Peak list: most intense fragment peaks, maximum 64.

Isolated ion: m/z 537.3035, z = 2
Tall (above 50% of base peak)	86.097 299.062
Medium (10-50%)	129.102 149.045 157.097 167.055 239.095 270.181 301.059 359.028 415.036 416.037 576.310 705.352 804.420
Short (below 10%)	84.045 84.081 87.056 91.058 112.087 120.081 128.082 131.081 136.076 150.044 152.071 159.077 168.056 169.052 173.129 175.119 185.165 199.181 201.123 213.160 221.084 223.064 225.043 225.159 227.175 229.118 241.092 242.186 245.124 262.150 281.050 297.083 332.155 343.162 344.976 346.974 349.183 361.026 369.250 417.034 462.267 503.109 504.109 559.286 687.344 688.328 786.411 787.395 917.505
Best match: [Carbamyl]-LIVENLSSR
Estimated confidence: very likely
Other contenders: none close
Elemental formula: C45H80N14O16 | Calculated monoisotopic mass: 1072.5877 Da | Precursor mass error: +4.4 ppm | Backbone bonds with an ion: 8 of 8 | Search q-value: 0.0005 | Neutral mass: 1072.592 Da | Order not shown by the fragments: none
Fragment assignments:
84.045 → immonium E-H2O
86.097 → immonium L/I
87.056 → immonium N
112.087 → immonium R-NH3
129.102 → a1
157.097 → b1
173.129 → int LS-CO
175.119 → y1
185.165 → int IV-CO
201.123 → int LS
213.160 → int IV
229.118 → int VE
242.186 → a2
245.124 → y2-NH3
262.150 → y2
270.181 → b2
332.155 → y3-NH3
343.162 → int VEN
349.183 → y3
369.250 → b3
462.267 → y4
559.286 → y5-NH3
576.310 → y5
687.344 → y6-H2O
688.328 → y6-NH3
705.352 → y6
786.411 → y7-H2O
787.395 → y7-NH3
804.420 → y7
917.505 → y8

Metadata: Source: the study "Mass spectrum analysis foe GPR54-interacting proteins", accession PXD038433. The sample was taken from Mus musculus. The sample: strain: RAW264.7; material: macrophage cell line whole-cell lysate; time: 20 minutes; extract: anti-Gpr54 immunoprecipitation, on-bead tryptic digest. Proteolysis: trypsin. Instrument used: Q Exactive. Fragmentation used: HCD.